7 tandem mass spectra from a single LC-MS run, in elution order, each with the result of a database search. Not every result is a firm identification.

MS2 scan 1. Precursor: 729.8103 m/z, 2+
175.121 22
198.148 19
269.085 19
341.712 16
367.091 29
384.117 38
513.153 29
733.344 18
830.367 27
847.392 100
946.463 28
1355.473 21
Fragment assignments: 175.12 y1+ +R, 733.34 y6+, 847.39 y7+ +N, 946.46 y8+ +V, 269.09 b3+ +N(-nh3)NG, 384.12 b4+ +D, 513.15 b5+ +E, 830.37 y7-NH3+, 367.09 b4-NH3+
Peptide: N(-nh3)NGDEVNNSDIER [0.35] or NN(-nh3)GDEVNNSDIER [0.35] or other [0.30]
The fragments leave the site open.

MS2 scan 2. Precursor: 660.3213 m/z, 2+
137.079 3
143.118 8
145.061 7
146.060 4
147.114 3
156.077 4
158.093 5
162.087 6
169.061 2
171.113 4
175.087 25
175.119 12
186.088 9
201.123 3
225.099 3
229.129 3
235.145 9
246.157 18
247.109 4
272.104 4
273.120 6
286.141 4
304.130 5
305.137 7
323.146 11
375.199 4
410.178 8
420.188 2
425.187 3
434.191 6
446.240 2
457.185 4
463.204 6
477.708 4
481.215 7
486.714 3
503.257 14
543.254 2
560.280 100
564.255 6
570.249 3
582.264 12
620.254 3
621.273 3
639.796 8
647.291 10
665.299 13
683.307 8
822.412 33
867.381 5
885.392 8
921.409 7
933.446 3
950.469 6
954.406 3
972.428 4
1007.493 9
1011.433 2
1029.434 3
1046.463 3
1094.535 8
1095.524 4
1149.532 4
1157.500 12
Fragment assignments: 147.11 y1+ +K, 1149.53 y10+, 171.11 b2+ +GL, 286.14 b3+ +D, 143.12 a2+
Peptide: GLDIDDSEEAKK [0.35] or other [0.65]

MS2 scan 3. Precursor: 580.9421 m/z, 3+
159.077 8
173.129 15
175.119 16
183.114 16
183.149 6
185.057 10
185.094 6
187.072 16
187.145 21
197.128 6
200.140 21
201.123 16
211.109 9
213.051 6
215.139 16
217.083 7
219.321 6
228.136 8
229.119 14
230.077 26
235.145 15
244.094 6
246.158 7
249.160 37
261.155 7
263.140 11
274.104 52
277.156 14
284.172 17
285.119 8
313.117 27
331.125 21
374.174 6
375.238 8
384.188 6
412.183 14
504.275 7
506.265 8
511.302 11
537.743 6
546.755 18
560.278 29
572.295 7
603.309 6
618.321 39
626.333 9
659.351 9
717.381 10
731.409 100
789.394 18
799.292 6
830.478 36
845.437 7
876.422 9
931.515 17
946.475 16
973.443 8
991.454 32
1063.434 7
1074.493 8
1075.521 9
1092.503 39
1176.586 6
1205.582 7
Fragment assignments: 284.17 y2+ +HK, 511.30 y4+ +NI, 626.33 y5+ +D, 789.39 y6+ +Y, 876.42 y7+ +S, 991.45 y8+ +N(deam), 1092.50 y9+ +T, 546.76 y9++, 1205.58 y10+ +L, 274.10 b3+ +SGE, 973.44 y8-H2O+, 1074.49 y9-H2O+, 537.74 y9-H2O++
Peptide: SGEVYLTN(deam)SYDNIHK [0.99]

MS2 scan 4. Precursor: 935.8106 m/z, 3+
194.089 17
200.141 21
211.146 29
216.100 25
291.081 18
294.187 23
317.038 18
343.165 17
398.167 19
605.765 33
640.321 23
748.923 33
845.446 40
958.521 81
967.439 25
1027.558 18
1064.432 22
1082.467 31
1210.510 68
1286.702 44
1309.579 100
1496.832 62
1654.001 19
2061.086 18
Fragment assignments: 845.45 y7+, 958.52 y8+ +I, 1286.70 y11+ +TNI, 1496.83 y13+ +PL, 748.92 y13++, 1082.47 b10+, 1210.51 b11+ +Q, 605.77 b11++, 1309.58 b12+ +V, 398.17 b4-H2O+, 1064.43 b10-H2O+, 211.15 internal PL, 216.10 internal NT, 343.17 internal IDN
Peptide: NN(deam)SVQGHNTEQVPLTNIIDNINEIK [0.45] or N(deam)NSVQGHNTEQVPLTNIIDNINEIK [0.30] or NNSVQGHN(deam)TEQVPLTNIIDNINEIK [0.10] or other [0.15]
The fragments leave the site open.

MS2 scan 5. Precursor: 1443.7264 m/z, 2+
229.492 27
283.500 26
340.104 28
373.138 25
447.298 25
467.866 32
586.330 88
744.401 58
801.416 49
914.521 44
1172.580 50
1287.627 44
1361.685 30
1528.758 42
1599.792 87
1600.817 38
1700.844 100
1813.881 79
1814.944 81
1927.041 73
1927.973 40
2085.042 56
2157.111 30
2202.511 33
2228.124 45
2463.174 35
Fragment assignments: 586.33 y5+, 744.40 y7+ +GT, 801.42 y8+ +G, 914.52 y9+ +L, 1172.58 y11+ +EE, 1528.76 y14+ +QLD, 1700.84 y16+ +TA, 1927.04 y18+ +IL, 2085.04 y20+ +SA, 1287.63 b13+, 1599.79 b16+ +AQL, 373.14 internal QDE
Peptide: STQDEVAASAILTAQLDEELGGTPVQSR [0.90]

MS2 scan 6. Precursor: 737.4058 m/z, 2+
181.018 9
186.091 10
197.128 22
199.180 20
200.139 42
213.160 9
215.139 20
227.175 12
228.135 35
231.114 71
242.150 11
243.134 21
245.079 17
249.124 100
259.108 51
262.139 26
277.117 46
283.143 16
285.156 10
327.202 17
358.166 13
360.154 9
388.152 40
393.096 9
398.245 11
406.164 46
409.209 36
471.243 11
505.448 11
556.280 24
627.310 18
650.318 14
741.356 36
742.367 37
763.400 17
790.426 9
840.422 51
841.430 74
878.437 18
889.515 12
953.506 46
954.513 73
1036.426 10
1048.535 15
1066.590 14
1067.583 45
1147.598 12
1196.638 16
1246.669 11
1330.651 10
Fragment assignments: 650.32 y6+, 763.40 y7+ +L, 1048.54 y10+ +DAV, 1147.60 y11+ +V, 1246.67 y12+ +V, 228.14 b2+ +NI, 327.20 b3+ +V, 1196.64 b12+, 200.14 a2+
Peptide: NIVVDAVLSVADMK [0.85] or other [0.15]

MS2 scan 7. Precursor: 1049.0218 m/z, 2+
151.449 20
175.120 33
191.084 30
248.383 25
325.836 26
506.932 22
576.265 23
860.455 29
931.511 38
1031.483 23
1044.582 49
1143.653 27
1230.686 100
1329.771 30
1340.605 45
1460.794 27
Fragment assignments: 175.12 y1+ +R, 860.46 y7+, 931.51 y8+ +A, 1044.58 y9+ +I, 1143.65 y10+ +V, 1230.69 y11+ +S, 1329.77 y12+ +V, 191.08 a2+
Peptide: SMGFSEEVSVIAWGLSLER [0.90]

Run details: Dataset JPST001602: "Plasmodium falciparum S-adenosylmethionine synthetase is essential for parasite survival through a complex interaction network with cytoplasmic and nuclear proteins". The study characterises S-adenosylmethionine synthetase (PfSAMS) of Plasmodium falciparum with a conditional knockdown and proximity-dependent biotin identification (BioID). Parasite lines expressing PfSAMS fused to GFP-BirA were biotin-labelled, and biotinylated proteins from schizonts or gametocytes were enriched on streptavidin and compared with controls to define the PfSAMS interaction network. Sample conditions: organism: Plasmodium falciparum; strain: NF54; extract: streptavidin pull-down of biotinylated proteins; method: nanoLC-MS/MS Orbitrap Exploris 480 DDA positive mode. Enzymatic digestion was performed using trypsin. Peptide fragmentation: HCD.